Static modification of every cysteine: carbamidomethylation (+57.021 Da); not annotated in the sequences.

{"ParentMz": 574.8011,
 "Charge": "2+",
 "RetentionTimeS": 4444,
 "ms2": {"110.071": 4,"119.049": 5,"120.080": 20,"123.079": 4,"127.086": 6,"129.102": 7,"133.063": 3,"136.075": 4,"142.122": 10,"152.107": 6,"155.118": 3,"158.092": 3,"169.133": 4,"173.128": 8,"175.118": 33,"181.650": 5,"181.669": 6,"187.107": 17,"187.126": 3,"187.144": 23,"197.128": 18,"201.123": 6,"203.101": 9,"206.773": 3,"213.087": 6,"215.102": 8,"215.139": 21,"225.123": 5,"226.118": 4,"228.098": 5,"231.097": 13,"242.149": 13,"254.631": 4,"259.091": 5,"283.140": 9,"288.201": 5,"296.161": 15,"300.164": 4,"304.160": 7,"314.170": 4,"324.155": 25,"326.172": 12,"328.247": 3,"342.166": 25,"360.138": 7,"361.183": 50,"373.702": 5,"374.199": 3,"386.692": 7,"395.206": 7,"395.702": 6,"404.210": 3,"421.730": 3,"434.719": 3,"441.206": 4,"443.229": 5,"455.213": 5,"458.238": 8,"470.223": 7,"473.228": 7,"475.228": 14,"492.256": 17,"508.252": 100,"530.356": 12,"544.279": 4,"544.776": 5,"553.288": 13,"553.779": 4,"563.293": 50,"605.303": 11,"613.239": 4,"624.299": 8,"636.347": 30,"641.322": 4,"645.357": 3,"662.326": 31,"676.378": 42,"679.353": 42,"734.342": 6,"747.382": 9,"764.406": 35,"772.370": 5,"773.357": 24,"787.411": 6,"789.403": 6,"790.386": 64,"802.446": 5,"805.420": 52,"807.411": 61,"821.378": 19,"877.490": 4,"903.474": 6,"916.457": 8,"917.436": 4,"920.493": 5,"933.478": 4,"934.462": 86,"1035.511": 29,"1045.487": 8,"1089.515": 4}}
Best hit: LTEELAW(diox)VR (strong, 90%)
Theoretical neutral mass: 1147.5873 Da | Mass error: +0.3 ppm | Explained intensity: 33% | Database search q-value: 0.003 | From protein: Energy-dependent translational throttle protein EttA (ettA, P9WQK3) | Protein's organism: Mycobacterium tuberculosis | Residues the ladder does not order: W7-V8
Assigned peaks: 934.462: y7 | 805.420: y6 | 563.293: y4 | 676.378: y5 | 175.118: y1 | 1035.511: y8 | 187.144: a2 | 215.139: b2 | 197.128: b2-H2O | 492.256: y3 | 296.161: internal ELA-H2O | 475.228: y3-NH3 | 326.172: b3-H2O | 916.457: y7-H2O | 360.138: internal TEE | 473.228: b4 | 787.411: y6-H2O | 455.213: b4-H2O | 314.170: internal ELA | 917.436: y7-NH3 | 158.092: y1-NH3

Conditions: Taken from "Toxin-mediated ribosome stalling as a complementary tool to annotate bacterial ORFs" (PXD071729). The origin of the sample is Mycobacterium tuberculosis H37Rv. The protein sample was treated with trypsin for digestion. Recorded on Orbitrap Eclipse.